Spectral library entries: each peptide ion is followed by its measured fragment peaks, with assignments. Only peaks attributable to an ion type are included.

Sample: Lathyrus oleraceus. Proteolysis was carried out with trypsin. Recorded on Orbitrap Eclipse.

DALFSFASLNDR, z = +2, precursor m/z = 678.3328
{"mz": 120.081, "int": 16} (imm(F))
{"mz": 159.076, "int": 17} (a2)
{"mz": 175.119, "int": 15} (y1)
{"mz": 187.071, "int": 22} (b2)
{"mz": 201.124, "int": 2} (internal SL)
{"mz": 207.113, "int": 4} (internal FS-CO)
{"mz": 233.165, "int": 7} (internal LF-CO)
{"mz": 235.108, "int": 5} (internal FS)
{"mz": 261.160, "int": 3} (internal LF)
{"mz": 272.160, "int": 5} (a3)
{"mz": 290.146, "int": 2} (y2)
{"mz": 300.156, "int": 30} (b3)
{"mz": 306.145, "int": 2} (internal SFA)
{"mz": 330.181, "int": 2} (internal LFS-H2O)
{"mz": 348.192, "int": 2} (internal LFS)
{"mz": 387.165, "int": 3} (y3-NH3)
{"mz": 404.189, "int": 6} (y3)
{"mz": 419.228, "int": 2} (a4)
{"mz": 446.219, "int": 1} (y8-H2O(2+))
{"mz": 447.224, "int": 3} (b4)
{"mz": 500.249, "int": 1} (y4-NH3)
{"mz": 506.264, "int": 2} (a5)
{"mz": 516.246, "int": 5} (b5-H2O)
{"mz": 517.273, "int": 7} (y4)
{"mz": 519.753, "int": 2} (y9-H2O(2+))
{"mz": 534.257, "int": 3} (b5)
{"mz": 587.279, "int": 2} (y5-NH3)
{"mz": 604.305, "int": 30} (y5)
{"mz": 657.331, "int": 1} (y6-H2O)
{"mz": 658.315, "int": 1} (y6-NH3)
{"mz": 675.342, "int": 45} (y6)
{"mz": 805.383, "int": 1} (y7-NH3)
{"mz": 822.409, "int": 46} (y7)
{"mz": 891.431, "int": 5} (y8-H2O)
{"mz": 892.417, "int": 2} (y8-NH3)
{"mz": 909.441, "int": 100} (y8)
{"mz": 1038.496, "int": 5} (y9-H2O)
{"mz": 1039.479, "int": 1} (y9-NH3)
{"mz": 1056.507, "int": 65} (y9)
{"mz": 1169.588, "int": 3} (y10)
Confidence in the match: 0.99

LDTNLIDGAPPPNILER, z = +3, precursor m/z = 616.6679
{"mz": 175.119, "int": 14} (y1)
{"mz": 229.118, "int": 8} (b2)
{"mz": 357.177, "int": 7} (internal IDGA)
{"mz": 371.218, "int": 13} (y6(2+))
{"mz": 419.744, "int": 88} (y7(2+))
{"mz": 444.208, "int": 14} (b4)
{"mz": 468.271, "int": 100} (y8(2+))
{"mz": 557.295, "int": 26} (b5)
{"mz": 741.426, "int": 75} (y6)
{"mz": 821.448, "int": 13} (y7-NH3)
{"mz": 838.480, "int": 91} (y7)
{"mz": 842.428, "int": 12} (b8)
{"mz": 913.474, "int": 12} (b9)
{"mz": 935.532, "int": 76} (y8)
Confidence in the match: 0.99

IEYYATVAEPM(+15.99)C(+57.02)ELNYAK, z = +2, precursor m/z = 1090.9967
{"mz": 136.075, "int": 26} (imm(Y))
{"mz": 215.139, "int": 16} (a2)
{"mz": 218.149, "int": 8} (y2)
{"mz": 235.107, "int": 5} (internal YA)
{"mz": 243.134, "int": 52} (b2)
{"mz": 245.095, "int": 5} (internal PM(+15.99))
{"mz": 293.113, "int": 9} (internal EY)
{"mz": 299.139, "int": 21} (internal YY-CO)
{"mz": 327.134, "int": 15} (internal YY)
{"mz": 381.214, "int": 8} (y3)
{"mz": 398.172, "int": 12} (internal YYA)
{"mz": 405.127, "int": 5} (internal PM(+15.99)C(+57.02))
{"mz": 406.197, "int": 34} (b3)
{"mz": 438.166, "int": 10} (internal EYY-H2O)
{"mz": 456.177, "int": 12} (internal EYY)
{"mz": 495.256, "int": 18} (y4)
{"mz": 527.214, "int": 10} (internal EYYA)
{"mz": 534.169, "int": 13} (internal EPM(+15.99)C(+57.02))
{"mz": 541.267, "int": 6} (a4)
{"mz": 569.264, "int": 5} (b4)
{"mz": 571.254, "int": 5} (y9(2+))
{"mz": 608.341, "int": 15} (y5)
{"mz": 640.299, "int": 7} (b5)
{"mz": 647.254, "int": 11} (internal PM(+15.99)C(+57.02)EL)
{"mz": 723.335, "int": 17} (b6-H2O)
{"mz": 737.383, "int": 8} (y6)
{"mz": 761.297, "int": 14} (internal PM(+15.99)C(+57.02)ELN)
{"mz": 822.404, "int": 11} (b7-H2O)
{"mz": 897.409, "int": 15} (y7)
{"mz": 1077.502, "int": 88} (y9-CH4SO)
{"mz": 1141.500, "int": 100} (y9)
{"mz": 1206.544, "int": 20} (y10-CH4SO)
{"mz": 1252.540, "int": 7} (y10-H2O)
{"mz": 1270.544, "int": 28} (y10)
{"mz": 1277.583, "int": 52} (y11-CH4SO)
{"mz": 1341.581, "int": 67} (y11)
{"mz": 1376.649, "int": 17} (y12-CH4SO)
{"mz": 1440.647, "int": 19} (y12)
{"mz": 1477.697, "int": 20} (y13-CH4SO)
{"mz": 1541.693, "int": 20} (y13)
{"mz": 1548.731, "int": 10} (y14-CH4SO)
{"mz": 1612.732, "int": 10} (y14)
Confidence in the match: 0.99

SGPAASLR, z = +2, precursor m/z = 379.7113
{"mz": 70.065, "int": 54} (imm(P))
{"mz": 86.096, "int": 10} (imm(L/I))
{"mz": 117.066, "int": 11} (a2)
{"mz": 127.086, "int": 12} (internal GP-CO)
{"mz": 141.102, "int": 22} (internal PA-CO)
{"mz": 145.061, "int": 6} (b2)
{"mz": 155.081, "int": 5} (internal GP)
{"mz": 158.092, "int": 4} (y1-NH3)
{"mz": 169.097, "int": 11} (internal PA)
{"mz": 173.129, "int": 3} (internal SL-CO)
{"mz": 175.119, "int": 21} (y1)
{"mz": 201.124, "int": 2} (internal SL)
{"mz": 224.103, "int": 2} (b3-H2O)
{"mz": 226.119, "int": 3} (internal GPA)
{"mz": 230.114, "int": 2} (internal AAS)
{"mz": 240.134, "int": 3} (internal PAA)
{"mz": 242.114, "int": 6} (b3)
{"mz": 271.177, "int": 4} (y2-NH3)
{"mz": 285.156, "int": 2} (a4)
{"mz": 288.203, "int": 4} (y2)
{"mz": 307.685, "int": 44} (y6(2+))
{"mz": 313.151, "int": 1} (b4)
{"mz": 358.208, "int": 3} (y3-NH3)
{"mz": 375.235, "int": 18} (y3)
{"mz": 428.262, "int": 2} (y4-H2O)
{"mz": 429.246, "int": 3} (y4-NH3)
{"mz": 446.272, "int": 68} (y4)
{"mz": 499.296, "int": 2} (y5-H2O)
{"mz": 500.278, "int": 3} (y5-NH3)
{"mz": 517.309, "int": 100} (y5)
{"mz": 614.361, "int": 21} (y6)
{"mz": 671.382, "int": 3} (y7)
Confidence in the match: 0.99

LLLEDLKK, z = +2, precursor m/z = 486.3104
{"mz": 84.044, "int": 1} (imm(E-H2O))
{"mz": 84.081, "int": 6} (imm(K-NH3))
{"mz": 86.096, "int": 67} (imm(L/I))
{"mz": 129.102, "int": 24} (y1-H2O)
{"mz": 130.086, "int": 4} (y1-NH3)
{"mz": 147.113, "int": 6} (y1)
{"mz": 199.180, "int": 84} (a2)
{"mz": 215.139, "int": 3} (internal LE-CO)
{"mz": 217.082, "int": 1} (internal ED-CO)
{"mz": 227.176, "int": 27} (b2)
{"mz": 242.187, "int": 6} (internal LK)
{"mz": 243.134, "int": 4} (internal LE)
{"mz": 245.078, "int": 2} (internal ED)
{"mz": 257.198, "int": 2} (y2-H2O)
{"mz": 275.208, "int": 14} (y2)
{"mz": 340.259, "int": 2} (b3)
{"mz": 357.214, "int": 2} (internal DLK)
{"mz": 358.161, "int": 24} (internal LED)
{"mz": 373.227, "int": 7} (y6(2+))
{"mz": 388.292, "int": 12} (y3)
{"mz": 429.769, "int": 8} (y7(2+))
{"mz": 471.246, "int": 11} (internal LLED)
{"mz": 503.319, "int": 12} (y4)
{"mz": 556.335, "int": 2} (a5)
{"mz": 584.330, "int": 3} (b5)
{"mz": 614.351, "int": 4} (y5-H2O)
{"mz": 632.362, "int": 27} (y5)
{"mz": 727.434, "int": 3} (y6-H2O)
{"mz": 745.445, "int": 100} (y6)
{"mz": 858.529, "int": 25} (y7)
Confidence in the match: 0.99

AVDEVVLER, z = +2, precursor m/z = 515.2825
{"mz": 84.044, "int": 5} (imm(E-H2O))
{"mz": 86.096, "int": 7} (imm(L/I))
{"mz": 102.054, "int": 3} (imm(E))
{"mz": 143.117, "int": 72} (a2)
{"mz": 171.112, "int": 15} (b2)
{"mz": 175.118, "int": 15} (y1)
{"mz": 215.102, "int": 3} (internal VD)
{"mz": 215.138, "int": 10} (internal LE-CO)
{"mz": 217.081, "int": 6} (internal DE-CO)
{"mz": 225.122, "int": 2} (internal LE-H2O)
{"mz": 243.133, "int": 3} (internal LE)
{"mz": 245.076, "int": 15} (internal DE)
{"mz": 286.139, "int": 12} (b3)
{"mz": 287.135, "int": 2} (y2-NH3)
{"mz": 304.161, "int": 5} (y2)
{"mz": 344.145, "int": 9} (internal VDE)
{"mz": 387.188, "int": 3} (a4)
{"mz": 400.219, "int": 3} (y3-NH3)
{"mz": 415.182, "int": 8} (b4)
{"mz": 417.245, "int": 14} (y3)
{"mz": 443.213, "int": 4} (internal VDEV)
{"mz": 615.382, "int": 30} (y5)
{"mz": 744.424, "int": 27} (y6)
{"mz": 841.443, "int": 4} (y7-H2O)
{"mz": 859.451, "int": 100} (y7)
Confidence in the match: 0.99